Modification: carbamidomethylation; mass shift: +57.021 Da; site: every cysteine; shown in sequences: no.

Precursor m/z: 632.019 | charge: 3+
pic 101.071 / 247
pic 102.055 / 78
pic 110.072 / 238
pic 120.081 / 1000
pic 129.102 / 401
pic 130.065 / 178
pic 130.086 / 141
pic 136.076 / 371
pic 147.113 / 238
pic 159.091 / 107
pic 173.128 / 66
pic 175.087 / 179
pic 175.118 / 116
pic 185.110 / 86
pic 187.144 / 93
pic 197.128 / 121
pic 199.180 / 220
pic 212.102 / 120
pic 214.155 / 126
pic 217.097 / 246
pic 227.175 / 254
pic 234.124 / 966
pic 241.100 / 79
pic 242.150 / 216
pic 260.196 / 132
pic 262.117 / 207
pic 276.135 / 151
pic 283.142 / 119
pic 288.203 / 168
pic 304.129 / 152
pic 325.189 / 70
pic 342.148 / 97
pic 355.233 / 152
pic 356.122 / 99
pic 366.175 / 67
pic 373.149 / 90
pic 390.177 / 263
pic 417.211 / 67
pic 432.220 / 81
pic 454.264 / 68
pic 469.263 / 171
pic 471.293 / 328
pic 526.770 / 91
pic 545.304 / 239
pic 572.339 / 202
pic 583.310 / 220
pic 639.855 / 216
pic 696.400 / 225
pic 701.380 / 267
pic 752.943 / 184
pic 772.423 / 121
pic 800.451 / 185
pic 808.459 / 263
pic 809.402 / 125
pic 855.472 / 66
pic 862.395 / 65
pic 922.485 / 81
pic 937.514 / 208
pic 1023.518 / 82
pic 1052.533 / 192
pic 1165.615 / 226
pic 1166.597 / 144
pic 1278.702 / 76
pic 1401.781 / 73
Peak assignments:
ion	m/z
y1 +K	147.11
y2 +L	260.20
y4 +PN	471.29
y5 +T	572.34
y6 +E	701.38
y7 +V	800.45
y8 +H	937.51
y8^2	469.26
y9 +D	1052.53
y9^2	526.77
y10 +L	1165.62
y10^2	583.31
y11 +I	1278.70
y11^2	639.86
y12^2 +L	696.40
y13^2 +L	752.94
b2 +NF	262.12
b3 +Q	390.18
y1-H2O	129.10
y1-NH3	130.09
y4-NH3	454.26
y14-NH3^2	808.46
b3-NH3	373.15
a2	234.12
int(LL-CO)	199.18
int(PN)	212.10
int(QL-CO)	214.16
int(LL)	227.18
int(QL)	242.15
int(FQ)	276.14
int(PNL)	325.19
int(QLL)	355.23
int(LDH)	366.18
imm Q	101.07
imm E	102.06
imm H	110.07
imm F	120.08
Proposed sequence: NFQLLILDHVETPNLK
Match probability: 0.99
Modifications: none
Elemental formula: C87H140N22O25
Theoretical neutral mass: 1893.0360 Da
Intensity explained: 71%
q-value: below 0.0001
Precursor neutral mass: 1893.035 Da
Stretches of unproven order: N1-F2, P13-N14

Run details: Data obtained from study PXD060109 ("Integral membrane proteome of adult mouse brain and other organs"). Sample: Mus musculus. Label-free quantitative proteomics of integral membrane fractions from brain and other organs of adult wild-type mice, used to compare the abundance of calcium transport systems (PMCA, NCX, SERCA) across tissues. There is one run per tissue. The peptides result from digestion with trypsin.